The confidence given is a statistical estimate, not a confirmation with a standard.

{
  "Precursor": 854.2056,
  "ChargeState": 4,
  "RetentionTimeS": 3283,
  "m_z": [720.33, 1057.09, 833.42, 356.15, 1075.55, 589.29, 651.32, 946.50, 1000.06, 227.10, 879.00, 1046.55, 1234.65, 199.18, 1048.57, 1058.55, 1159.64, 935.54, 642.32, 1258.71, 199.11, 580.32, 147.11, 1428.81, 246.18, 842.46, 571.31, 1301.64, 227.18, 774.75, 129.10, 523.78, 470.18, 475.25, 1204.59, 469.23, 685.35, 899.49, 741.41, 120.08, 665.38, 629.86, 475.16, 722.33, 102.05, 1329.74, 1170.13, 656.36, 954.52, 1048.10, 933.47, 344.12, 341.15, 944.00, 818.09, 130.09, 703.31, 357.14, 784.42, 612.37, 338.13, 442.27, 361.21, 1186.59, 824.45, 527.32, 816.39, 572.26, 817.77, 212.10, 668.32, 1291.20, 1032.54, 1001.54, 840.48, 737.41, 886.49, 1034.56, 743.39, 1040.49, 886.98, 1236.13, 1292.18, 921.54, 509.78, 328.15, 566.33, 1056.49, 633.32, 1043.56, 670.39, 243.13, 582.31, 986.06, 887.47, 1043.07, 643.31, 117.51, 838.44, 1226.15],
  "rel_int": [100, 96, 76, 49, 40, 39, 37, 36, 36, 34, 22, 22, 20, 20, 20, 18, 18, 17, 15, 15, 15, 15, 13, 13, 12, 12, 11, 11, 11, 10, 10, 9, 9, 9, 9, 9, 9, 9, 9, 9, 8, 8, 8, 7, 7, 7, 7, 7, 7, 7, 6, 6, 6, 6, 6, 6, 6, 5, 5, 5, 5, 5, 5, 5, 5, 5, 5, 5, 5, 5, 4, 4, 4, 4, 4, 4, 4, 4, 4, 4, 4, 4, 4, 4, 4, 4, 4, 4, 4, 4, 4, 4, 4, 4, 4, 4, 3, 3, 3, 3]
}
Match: IIDGKESVGFLVAVKEALENPEELLMNNDVK
Probability correct: 0.99
Chemical formula: C151H249N37O50S | Monoisotopic mass: 3412.7800 Da | Error: +3.9 ppm | Matched intensity: 83% | Cleavages seen: 25 of 30 | Source protein: Dihydrolipoyllysine-residue succinyltransferase component of 2-oxoglutarate dehydrogenase complex (Celly_1821, F0RC10) | Location: 371-401 | Protein's organism: Cellulophaga lytica | Precursor neutral mass: 3412.793 Da | Order not fixed by the main ion series: D3-K5, K15-A17
Fragment matches:
m/z 102.05: immonium E
m/z 120.08: immonium F
m/z 129.10: y1-18
m/z 130.09: y1-17
m/z 147.11: y1
m/z 199.11: internal PE-28
m/z 199.18: a2
m/z 212.10: internal NP
m/z 227.10: internal PE
m/z 227.18: b2
m/z 243.13: internal LE
m/z 246.18: y2
m/z 338.13: internal PEE-18
m/z 341.15: internal ENP
m/z 344.12: internal NND
m/z 356.15: internal PEE
m/z 361.21: y3
m/z 442.27: internal KEAL
m/z 469.23: internal PEEL
m/z 475.16: internal MNND
m/z 475.25: y4
m/z 523.78: b10^2+
m/z 527.32: b5
m/z 571.31: b11-18^2+
m/z 572.26: y5-17
m/z 580.32: b11^2+
m/z 582.31: internal PEELL
m/z 589.29: y5
m/z 629.86: b12^2+
m/z 642.32: y11-18^2+
m/z 651.32: y11^2+
m/z 656.36: b6
m/z 665.38: b13^2+
m/z 703.31: y6-17
m/z 720.33: y6
m/z 737.41: b21^3+
m/z 743.39: b7
m/z 816.39: y7-17
m/z 824.45: b8-18
m/z 833.42: y7
m/z 842.46: b8
m/z 879.00: b17^2+
m/z 899.49: b9
m/z 935.54: b18^2+
m/z 946.50: y8
m/z 1000.06: b19^2+
m/z 1046.55: b10
m/z 1048.57: b20-17^2+
m/z 1057.09: b20^2+
m/z 1075.55: y9
m/z 1159.64: b11
m/z 1170.13: b22^2+
m/z 1204.59: y10
m/z 1234.65: b23^2+
m/z 1258.71: b12
m/z 1291.20: b24^2+
m/z 1301.64: y11
m/z 1329.74: b13
m/z 1428.81: b14

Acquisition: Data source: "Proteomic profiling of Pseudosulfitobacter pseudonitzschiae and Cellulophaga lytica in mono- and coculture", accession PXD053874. The study covers Cellulophaga lytica and Pseudosulfitobacter pseudonitzschiae. Conditions of this sample: material: cells from agar colonies; medium: RMAR agar (1.2% agar). Peptides were produced with trypsin as the protease. Spectra were recorded on Orbitrap Exploris 480 using HCD fragmentation.